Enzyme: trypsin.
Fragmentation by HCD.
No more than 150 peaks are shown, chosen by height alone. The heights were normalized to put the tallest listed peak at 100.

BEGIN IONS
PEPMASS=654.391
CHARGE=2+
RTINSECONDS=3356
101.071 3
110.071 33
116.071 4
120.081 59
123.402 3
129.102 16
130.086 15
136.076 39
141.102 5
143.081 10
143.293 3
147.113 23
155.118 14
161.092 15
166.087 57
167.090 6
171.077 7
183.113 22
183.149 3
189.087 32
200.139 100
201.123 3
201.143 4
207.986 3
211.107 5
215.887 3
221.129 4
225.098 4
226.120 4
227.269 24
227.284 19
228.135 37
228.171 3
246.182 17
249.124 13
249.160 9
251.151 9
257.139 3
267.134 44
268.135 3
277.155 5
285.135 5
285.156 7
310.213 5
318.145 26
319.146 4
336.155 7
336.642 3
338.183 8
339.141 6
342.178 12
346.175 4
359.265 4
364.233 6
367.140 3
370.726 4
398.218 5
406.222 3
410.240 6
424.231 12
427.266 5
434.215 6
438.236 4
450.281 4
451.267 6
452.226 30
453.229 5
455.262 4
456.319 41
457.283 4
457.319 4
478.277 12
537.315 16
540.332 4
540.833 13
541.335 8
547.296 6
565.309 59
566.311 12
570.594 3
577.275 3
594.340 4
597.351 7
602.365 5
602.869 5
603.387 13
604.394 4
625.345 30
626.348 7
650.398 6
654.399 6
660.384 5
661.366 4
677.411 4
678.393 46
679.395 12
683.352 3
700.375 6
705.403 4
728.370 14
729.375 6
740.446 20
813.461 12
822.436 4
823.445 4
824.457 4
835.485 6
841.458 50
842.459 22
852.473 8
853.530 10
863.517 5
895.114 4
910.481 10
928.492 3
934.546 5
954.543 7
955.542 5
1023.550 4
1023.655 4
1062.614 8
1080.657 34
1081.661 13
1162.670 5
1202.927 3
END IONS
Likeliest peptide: NLGGLLHFPLVK, probable, 90%
PTMs: none
Elemental formula: C63H102N16O14
Calculated mass: 1306.7761 Da
Intensity explained: 37%
Cleavages seen: 10 of 11
Precursor neutral mass: 1306.767 Da
Cleavage: one end was not made by the enzyme
Peak annotations: 200.139 a2; 120.081 immonium F; 456.319 y4; 228.135 b2; 1080.657 y10; 110.071 immonium H; 147.113 y1; 740.446 y6; 246.182 y2; 129.102 y1-H2O; 130.086 y1-NH3; 1081.661 y10 13C; 603.387 y5; 540.833 y10²⁺; 342.178 b4; 853.530 y7; 1062.614 b10; 541.335 y10²⁺ 13C; 852.473 b8; 285.156 b3; 364.233 int. LLH; 654.399 p²⁺; 398.218 int. LHF; 211.107 b2-NH3; 427.266 y7²⁺; 310.213 int. PLV; 705.403 b7; 370.726 y6²⁺; 438.236 b5-NH3; 201.143 a2 13C; 455.262 b5; 359.265 y3; 677.411 a7; 604.394 y5 13C; 457.319 y4 13C; 457.283 int. FPLV; 228.171 y2-H2O